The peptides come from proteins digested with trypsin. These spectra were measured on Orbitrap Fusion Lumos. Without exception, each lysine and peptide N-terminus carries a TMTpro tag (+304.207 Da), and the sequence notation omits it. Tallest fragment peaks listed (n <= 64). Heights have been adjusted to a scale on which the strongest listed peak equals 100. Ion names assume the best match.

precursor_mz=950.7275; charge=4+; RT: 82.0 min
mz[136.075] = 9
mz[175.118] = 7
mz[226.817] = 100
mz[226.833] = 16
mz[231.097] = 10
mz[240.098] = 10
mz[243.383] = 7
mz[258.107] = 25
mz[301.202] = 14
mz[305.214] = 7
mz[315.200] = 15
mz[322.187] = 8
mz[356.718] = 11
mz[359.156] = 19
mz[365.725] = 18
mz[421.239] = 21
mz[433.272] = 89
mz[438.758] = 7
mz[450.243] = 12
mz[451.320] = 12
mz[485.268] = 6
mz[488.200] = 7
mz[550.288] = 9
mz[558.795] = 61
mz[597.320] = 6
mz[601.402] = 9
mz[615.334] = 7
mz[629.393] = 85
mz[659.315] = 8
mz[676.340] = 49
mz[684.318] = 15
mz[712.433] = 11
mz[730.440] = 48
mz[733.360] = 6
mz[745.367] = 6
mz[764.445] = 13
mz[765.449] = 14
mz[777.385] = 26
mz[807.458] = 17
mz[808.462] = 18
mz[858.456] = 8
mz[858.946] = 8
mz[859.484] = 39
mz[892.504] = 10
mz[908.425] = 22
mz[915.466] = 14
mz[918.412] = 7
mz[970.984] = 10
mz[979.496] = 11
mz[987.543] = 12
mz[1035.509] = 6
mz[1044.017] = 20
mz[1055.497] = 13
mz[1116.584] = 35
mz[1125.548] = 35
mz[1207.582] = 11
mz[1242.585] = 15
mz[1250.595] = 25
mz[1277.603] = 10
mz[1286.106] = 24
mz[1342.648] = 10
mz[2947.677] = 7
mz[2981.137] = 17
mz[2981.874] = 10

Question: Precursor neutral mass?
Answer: The value is 3798.881 Da, the product of (m/z − 1.00728) and 4.

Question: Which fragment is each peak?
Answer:
y1 +R: 175.12
y2 +F: 322.19
y3 +Q: 450.24
y5 +PE: 676.34
y6 +T: 777.39
y7 +M: 908.43
y8 +F: 1055.50
y12++: 915.47
y13++ +Q: 979.50
y14++ +E: 1044.02
y15++ +Y: 1125.55
y17++ +SY: 1250.60
y18++ +A: 1286.11
y19++ +I: 1342.65
b1 +Q: 433.27
b3 +PV: 629.39
b4 +T: 730.44
b5 +E: 859.48
b6 +Q: 987.54
b7 +E: 1116.58
y5-NH3: 659.32
y13-NH3++: 970.98
y14-NH3++: 1035.51
y18-NH3++: 1277.60
b4-H2O: 712.43
a3: 601.40
internal TE: 231.10
internal EQ-H2O: 240.10
internal EQ: 258.11
internal TEQ: 359.16
internal TEQE: 488.20
internal PVTEQE: 684.32
internal KNNF: 808.46
imm Y: 136.08
intact tag: 305.21

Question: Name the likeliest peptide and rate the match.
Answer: QPVTEQEIASYYEQNKNNFMTPEQFR - 99%

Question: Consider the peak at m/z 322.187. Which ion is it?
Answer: m/z 322.187 represents y2, namely the last 2 residues (FR), charge 1+.

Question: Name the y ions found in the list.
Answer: y1, y2, y3, y5, y6, y7, y8, y12, y13, y14, y15, y17, y18 and y19.

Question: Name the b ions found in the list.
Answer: b1, b3, b4, b5, b6 and b7.